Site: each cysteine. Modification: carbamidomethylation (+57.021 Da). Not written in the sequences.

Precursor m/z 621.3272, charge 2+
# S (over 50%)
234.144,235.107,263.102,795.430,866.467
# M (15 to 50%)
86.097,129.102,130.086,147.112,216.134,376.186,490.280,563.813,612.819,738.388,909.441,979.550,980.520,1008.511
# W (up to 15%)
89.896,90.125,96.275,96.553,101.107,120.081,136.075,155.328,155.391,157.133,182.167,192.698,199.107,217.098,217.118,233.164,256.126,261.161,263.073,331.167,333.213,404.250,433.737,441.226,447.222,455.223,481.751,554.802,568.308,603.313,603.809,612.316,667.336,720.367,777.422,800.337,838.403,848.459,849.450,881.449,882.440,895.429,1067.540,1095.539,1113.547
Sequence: none found

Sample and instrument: Derived from Mus musculus. Recorded for this sample: medium: heavy lysine (13C6-lysine) diet. The sample was digested using trypsin. The instrument was Q Exactive, and the fragmentation method was HCD.